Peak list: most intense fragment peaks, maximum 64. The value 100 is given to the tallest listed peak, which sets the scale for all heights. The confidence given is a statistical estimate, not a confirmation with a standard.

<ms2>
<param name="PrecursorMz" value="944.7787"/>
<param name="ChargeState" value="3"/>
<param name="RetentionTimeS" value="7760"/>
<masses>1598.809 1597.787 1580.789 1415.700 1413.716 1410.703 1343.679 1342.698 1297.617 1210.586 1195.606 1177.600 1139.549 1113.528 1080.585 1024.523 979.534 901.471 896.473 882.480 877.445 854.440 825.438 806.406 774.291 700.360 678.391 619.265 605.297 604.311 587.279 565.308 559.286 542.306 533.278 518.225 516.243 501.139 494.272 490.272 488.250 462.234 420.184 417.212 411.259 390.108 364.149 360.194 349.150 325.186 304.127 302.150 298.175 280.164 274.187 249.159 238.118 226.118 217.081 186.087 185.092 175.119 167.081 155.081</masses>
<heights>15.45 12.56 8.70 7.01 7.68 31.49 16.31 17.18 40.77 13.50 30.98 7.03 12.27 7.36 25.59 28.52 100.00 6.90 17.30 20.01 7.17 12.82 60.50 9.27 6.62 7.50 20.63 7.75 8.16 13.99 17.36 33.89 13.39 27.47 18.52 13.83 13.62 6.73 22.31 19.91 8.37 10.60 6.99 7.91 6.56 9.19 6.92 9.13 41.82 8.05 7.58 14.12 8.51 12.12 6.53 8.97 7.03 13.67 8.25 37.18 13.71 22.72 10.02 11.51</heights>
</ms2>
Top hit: ANYIAAIENC[Carbamidomethyl]DPSAFDTPGFIAGYVR
Confidence in the match: 99%
Mods: carbamidomethylation on C10 | Elemental formula: C127H186N32O40S | Mass error: -2.9 ppm | Explained intensity: 55% | Backbone bonds with an ion: 16 of 25 | Protein match: Cytoskeleton protein RodZ-like C-terminal domain-containing protein (SPO2595, Q5LQ98) | Protein positions: 54-79 | Protein's organism: Ruegeria pomeroyi | Residues whose order the peaks leave open: A1-N2, I7-D11, P12-S13, A14-F15, G19-F20, G23-Y24
Fragment ions: 155.081: PG internal, 167.081: PS-H2O internal, 175.119: y1+, 185.092: PS internal, 186.087: b2+, 217.081: DT internal, 274.187: y2+, 302.150: PGF internal, 349.150: b3+, 364.149: FDT internal, 390.108: NC[Carbamidomethyl]D internal, 462.234: b4+, 490.272: y9++, 494.272: y4+, 516.243: b5-NH3+, 518.225: PSAFD internal, 533.278: b5+, 565.308: y5+, 587.279: b6-NH3+, 604.311: b6+, 678.391: y6+, 700.360: b7-NH3+, 882.480: y8+, 979.534: y9+, 1080.585: y10+, 1177.600: y11-H2O+, 1195.606: y11+, 1413.716: y13+, 1580.789: y15-NH3+, 1597.787: y15+

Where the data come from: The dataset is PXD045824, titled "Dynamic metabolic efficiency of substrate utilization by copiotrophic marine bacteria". Organisms in this study: Alteromonas macleodii and Ruegeria pomeroyi DSS-3. Sample details: strain: DSS-3; material: cells; medium: acetate. Protein cleavage by trypsin. The instrument used was Orbitrap Fusion.